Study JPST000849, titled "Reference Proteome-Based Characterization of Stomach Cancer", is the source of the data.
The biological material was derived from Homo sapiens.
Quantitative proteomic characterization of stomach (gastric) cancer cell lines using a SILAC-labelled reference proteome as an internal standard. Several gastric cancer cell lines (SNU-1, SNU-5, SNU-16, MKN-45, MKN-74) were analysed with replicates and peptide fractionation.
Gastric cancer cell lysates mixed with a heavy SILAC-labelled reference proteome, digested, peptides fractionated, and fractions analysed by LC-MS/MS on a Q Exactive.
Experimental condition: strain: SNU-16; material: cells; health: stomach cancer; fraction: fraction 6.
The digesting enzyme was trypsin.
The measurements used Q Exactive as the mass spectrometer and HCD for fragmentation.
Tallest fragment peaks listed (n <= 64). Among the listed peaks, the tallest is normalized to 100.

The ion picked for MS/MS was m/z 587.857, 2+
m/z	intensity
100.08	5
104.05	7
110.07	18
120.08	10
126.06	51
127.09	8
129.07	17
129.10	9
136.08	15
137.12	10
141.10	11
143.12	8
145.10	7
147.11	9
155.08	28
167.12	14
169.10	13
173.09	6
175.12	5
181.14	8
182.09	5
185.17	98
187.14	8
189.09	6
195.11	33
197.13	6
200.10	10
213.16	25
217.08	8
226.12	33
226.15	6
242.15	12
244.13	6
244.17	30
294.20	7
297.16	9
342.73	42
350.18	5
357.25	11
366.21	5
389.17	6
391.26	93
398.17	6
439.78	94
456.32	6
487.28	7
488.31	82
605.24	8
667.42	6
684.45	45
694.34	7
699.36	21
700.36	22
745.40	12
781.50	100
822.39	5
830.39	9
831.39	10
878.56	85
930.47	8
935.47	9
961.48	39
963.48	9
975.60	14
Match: GAAPPPPPPVIR[Label:13C(6)] (very strong)
PTMs: a heavy SILAC label on R12
Monoisotopic mass: 1173.6966 Da
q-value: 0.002
Source protein: WAS/WASL-interacting protein family member 2 (WIPF2, Q8TF74)
Protein positions: 322-333
Neutral mass: 1173.699 Da
Marked peaks: y1 181.14, y6 684.45, y6++ 342.73, y7 781.50, y7++ 391.26, y8 878.56, y8++ 439.78, y9++ 488.31, b2 129.07, b3 200.10, b4 297.16, b3-H2O 182.09, internal AP-CO 141.10, internal PP-CO 167.12, internal AP 169.10, internal VI-CO 185.17, internal PP 195.11, internal PV 197.13, internal VI 213.16